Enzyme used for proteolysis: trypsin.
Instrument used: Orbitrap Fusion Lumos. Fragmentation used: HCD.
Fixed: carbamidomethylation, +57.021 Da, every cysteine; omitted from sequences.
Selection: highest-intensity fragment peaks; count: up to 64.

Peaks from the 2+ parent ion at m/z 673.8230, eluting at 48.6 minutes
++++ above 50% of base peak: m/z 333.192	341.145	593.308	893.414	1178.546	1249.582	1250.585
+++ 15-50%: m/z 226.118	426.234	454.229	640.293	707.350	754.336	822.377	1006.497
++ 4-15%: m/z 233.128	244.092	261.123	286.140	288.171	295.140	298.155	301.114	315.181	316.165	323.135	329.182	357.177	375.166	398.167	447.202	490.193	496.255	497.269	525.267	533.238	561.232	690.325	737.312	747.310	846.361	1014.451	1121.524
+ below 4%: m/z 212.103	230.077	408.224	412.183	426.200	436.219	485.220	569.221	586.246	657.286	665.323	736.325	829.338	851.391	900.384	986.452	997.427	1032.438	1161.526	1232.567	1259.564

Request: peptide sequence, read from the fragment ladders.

The precursor sits at m/z 673.8230 with charge 2+, so the neutral mass is 1345.631 Da.

Take water plus a proton (19.018) as the start and read the y series from the C-terminus:
y2 333.192: +314.174 = a gap, perhaps K + W
y3 496.255: +163.063 = Y
y4 593.308: +97.053 = P
y5 707.350: +114.042 = N
y6 822.377: +115.027 = D
y7 893.414: +71.037 = A
y8 1006.497: +113.083 = L/I
y9 1121.524: +115.027 = D
y10 1178.546: +57.022 = G
y11 1249.582: +71.036 = A
Gap between the last y ion and the whole peptide (MH+): 97.06 = P

b ions read from the N-terminal end; the starting point is a proton (1.007):
b ion 226.118: +225.111 = a gap, perhaps P + Q
b ion 341.145: +115.027 = D
b ion 454.229: +113.084 = L/I
b ion 525.267: +71.038 = A
b ion 640.293: +115.026 = D
b ion 754.336: +114.043 = N
b ion 851.391: +97.055 = P
b ion 1014.451: +163.060 = Y
Beyond the last b ion, up to the whole peptide (MH+, less water): 314.18 = a gap, perhaps K + W

Together the steps give PAGDLADNPY[gap 314.174], with each open stretch written as its mass. I and L are not distinguished.

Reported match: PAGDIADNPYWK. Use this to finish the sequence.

- WK: calculated 314.174, observed 314.174
Whole peptide: calculated 1345.630 Da, measured 1345.631.

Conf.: confident
Interpreted peaks: 212.103 int. NP | 226.118 b3 | 230.077 int. DN | 233.128 int. PY-28 | 244.092 int. AGD | 261.123 int. PY | 286.140 int. GDI | 301.114 int. ADN | 315.181 y2-18 | 316.165 y2-17 | 323.135 b4-18 | 333.192 y2 | 341.145 b4 | 357.177 int. AGDI | 375.166 int. NPY | 398.167 int. ADNP | 426.234 a5 | 436.219 b5-18 | 447.202 int. PYW | 454.229 b5 | 490.193 int. DNPY | 496.255 y3 | 497.269 a6 | 525.267 b6 | 593.308 y4 | 640.293 b7 | 690.325 y5-17 | 707.350 y5 | 736.325 b8-18 | 737.312 b8-17 | 754.336 b8 | 822.377 y6 | 851.391 b9 | 893.414 y7 | 986.452 a10 | 997.427 b10-17 | 1006.497 y8 | 1014.451 b10 | 1121.524 y9 | 1161.526 y10-17 | 1178.546 y10 | 1232.567 y11-17 | 1249.582 y11 | 1250.585 y11 isotope